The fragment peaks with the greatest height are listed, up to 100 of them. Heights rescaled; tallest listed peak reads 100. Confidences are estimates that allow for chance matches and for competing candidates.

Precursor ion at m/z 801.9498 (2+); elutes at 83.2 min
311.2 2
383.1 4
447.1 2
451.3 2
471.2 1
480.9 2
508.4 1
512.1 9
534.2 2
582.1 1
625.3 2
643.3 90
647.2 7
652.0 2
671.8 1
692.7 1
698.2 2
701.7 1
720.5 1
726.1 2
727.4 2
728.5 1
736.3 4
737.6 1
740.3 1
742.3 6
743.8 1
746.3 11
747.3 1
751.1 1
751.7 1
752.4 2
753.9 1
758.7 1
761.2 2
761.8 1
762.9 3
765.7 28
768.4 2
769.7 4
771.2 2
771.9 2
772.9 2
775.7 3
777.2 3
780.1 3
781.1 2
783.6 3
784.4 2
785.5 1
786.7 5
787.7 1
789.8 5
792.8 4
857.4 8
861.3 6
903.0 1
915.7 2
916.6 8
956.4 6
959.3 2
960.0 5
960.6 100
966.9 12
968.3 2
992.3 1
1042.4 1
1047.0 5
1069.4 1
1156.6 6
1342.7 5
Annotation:
447.1  y4
643.3  y6
742.3  y7
857.4  y8
956.4  y9
647.2  b4
746.3  b5
861.3  b6
960.6  b7
1156.6  b9
1342.7  b11
792.8  precursor-18(2+)
747.3  b5 13C
Best hit: [TMTpro]-TGAIVDVPVGEEL (confidence 99%)
Error: +0.8 ppm; Share of listed intensity explained: 60%; Bond coverage: 6 of 12; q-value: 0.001; Species: Homo sapiens; Cleavage: one end was not made by the enzyme; Order not shown by the fragments: T1-I4, P8-V9, G10-E11, E12-L13

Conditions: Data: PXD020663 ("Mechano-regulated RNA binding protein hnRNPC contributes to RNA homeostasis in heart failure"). The biological source of the sample is Homo sapiens. Digestion protease: trypsin. Mass spectrometer: Orbitrap Fusion Lumos. Fragmentation method: CID. Fragment m/z values are accurate only to about 0.5.